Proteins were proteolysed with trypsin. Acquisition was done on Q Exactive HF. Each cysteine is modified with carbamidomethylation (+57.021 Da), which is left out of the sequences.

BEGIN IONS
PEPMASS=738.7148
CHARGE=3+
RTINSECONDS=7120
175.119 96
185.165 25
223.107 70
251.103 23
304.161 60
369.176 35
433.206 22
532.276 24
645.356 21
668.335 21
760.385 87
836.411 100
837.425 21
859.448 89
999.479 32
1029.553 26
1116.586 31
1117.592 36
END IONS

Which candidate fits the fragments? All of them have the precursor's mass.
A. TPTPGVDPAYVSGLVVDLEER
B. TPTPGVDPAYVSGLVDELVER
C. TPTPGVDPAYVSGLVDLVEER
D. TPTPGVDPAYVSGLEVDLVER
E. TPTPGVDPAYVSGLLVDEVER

C, peptide TPTPGVDPAYVSGLVDLVEER.

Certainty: almost certain, 99%
Fragment matches:
mz,ion
836.41,b9+
175.12,y1+
859.45,y7+
760.39,y6+
304.16,y2+
1117.59,y10+ isotope
369.18,internal-PGVD
999.48,b10+
1116.59,y10+
1029.55,y9+
532.28,y4+
433.21,y3+
668.34,b7+
645.36,y5+